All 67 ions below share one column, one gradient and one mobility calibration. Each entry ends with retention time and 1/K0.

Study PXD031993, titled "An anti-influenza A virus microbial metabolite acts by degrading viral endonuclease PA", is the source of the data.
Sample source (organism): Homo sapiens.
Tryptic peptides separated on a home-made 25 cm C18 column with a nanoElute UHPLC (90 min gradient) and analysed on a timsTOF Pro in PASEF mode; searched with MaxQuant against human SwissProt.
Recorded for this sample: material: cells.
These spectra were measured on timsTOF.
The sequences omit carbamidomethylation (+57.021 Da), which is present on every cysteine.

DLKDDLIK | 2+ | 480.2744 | 33.0 min | 0.872
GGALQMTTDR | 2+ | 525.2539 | 18.6 min | 0.840
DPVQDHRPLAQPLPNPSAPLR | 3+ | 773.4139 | 42.3 min | 0.948
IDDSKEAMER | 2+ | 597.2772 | 8.2 min | 0.950
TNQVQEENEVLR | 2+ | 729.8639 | 22.6 min | 0.979
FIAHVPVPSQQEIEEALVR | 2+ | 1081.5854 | 72.4 min | 1.264
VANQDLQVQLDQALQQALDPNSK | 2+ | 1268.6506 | 83.7 min | 1.319
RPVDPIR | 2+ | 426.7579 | 9.8 min | 0.787
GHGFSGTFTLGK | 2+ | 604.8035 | 34.9 min | 0.932
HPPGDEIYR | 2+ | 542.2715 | 12.2 min | 0.885
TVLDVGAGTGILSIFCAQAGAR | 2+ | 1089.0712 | 86.5 min | 1.286
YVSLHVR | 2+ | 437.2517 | 17.8 min | 0.820
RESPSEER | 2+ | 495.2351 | 5.1 min | 0.818
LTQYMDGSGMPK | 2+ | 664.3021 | 30.7 min | 0.950
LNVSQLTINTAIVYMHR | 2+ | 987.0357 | 73.6 min | 1.292
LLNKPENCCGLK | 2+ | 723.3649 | 15.3 min | 1.024
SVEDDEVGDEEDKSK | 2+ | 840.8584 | 9.3 min | 1.050
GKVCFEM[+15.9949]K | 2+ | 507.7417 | 9.3 min | 0.857
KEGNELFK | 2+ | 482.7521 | 13.7 min | 0.838
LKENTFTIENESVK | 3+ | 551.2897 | 30.6 min | 0.848
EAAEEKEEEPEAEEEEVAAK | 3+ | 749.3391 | 18.6 min | 0.906
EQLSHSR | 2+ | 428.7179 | 5.3 min | 0.777
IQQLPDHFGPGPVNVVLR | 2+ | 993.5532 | 61.6 min | 1.211
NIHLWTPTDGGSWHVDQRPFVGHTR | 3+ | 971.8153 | 51.4 min | 1.084
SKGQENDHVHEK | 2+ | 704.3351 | 1.9 min | 0.953
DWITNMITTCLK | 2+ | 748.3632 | 85.7 min | 1.010
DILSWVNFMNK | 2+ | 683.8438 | 86.6 min | 0.984
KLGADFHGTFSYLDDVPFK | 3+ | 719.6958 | 67.6 min | 0.944
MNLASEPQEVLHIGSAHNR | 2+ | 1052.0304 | 45.3 min | 1.211
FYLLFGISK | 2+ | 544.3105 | 79.7 min | 0.895
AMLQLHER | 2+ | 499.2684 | 19.1 min | 0.866
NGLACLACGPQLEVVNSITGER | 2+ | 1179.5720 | 81.8 min | 1.287
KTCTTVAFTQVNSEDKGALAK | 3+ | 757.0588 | 27.7 min | 1.032
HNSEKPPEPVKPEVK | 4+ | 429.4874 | 8.8 min | 0.815
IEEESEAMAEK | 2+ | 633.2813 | 14.0 min | 0.937
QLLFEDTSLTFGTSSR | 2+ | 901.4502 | 72.5 min | 1.115
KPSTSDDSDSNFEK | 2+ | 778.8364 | 7.8 min | 1.027
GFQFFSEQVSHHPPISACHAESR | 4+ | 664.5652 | 42.7 min | 0.930
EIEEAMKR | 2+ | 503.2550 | 9.4 min | 0.857
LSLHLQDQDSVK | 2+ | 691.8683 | 30.9 min | 1.019
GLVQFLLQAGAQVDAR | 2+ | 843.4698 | 86.2 min | 1.089
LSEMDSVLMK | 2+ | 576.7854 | 45.3 min | 0.903
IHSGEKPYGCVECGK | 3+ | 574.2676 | 8.6 min | 0.835
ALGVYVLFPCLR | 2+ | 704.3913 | 84.6 min | 0.992
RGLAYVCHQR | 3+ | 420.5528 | 8.7 min | 0.768
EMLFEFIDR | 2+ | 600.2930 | 76.2 min | 0.918
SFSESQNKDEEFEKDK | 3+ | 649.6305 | 11.2 min | 0.901
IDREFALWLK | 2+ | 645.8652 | 61.3 min | 0.982
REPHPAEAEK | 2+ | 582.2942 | 6.4 min | 0.919
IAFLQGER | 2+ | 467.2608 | 37.7 min | 0.852
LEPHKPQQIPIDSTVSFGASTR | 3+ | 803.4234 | 41.6 min | 0.974
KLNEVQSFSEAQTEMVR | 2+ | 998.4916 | 40.0 min | 1.172
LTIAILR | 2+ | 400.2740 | 59.7 min | 0.782
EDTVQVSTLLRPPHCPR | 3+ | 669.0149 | 43.0 min | 0.907
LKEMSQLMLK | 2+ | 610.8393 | 36.3 min | 0.962
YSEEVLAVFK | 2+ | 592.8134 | 59.3 min | 0.895
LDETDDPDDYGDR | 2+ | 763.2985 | 18.9 min | 1.006
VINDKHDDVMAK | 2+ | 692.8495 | 8.3 min | 1.003
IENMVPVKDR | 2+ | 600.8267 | 20.1 min | 0.942
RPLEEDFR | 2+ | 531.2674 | 18.6 min | 0.879
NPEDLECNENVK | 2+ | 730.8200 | 16.9 min | 0.997
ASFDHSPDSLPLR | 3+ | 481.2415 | 36.0 min | 0.830
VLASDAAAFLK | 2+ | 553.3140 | 53.3 min | 0.892
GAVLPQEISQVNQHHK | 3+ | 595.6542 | 27.3 min | 0.861
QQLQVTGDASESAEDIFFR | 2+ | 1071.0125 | 67.9 min | 1.207
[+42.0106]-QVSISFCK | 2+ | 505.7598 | 34.2 min | 0.852
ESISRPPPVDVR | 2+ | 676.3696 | 23.3 min | 0.970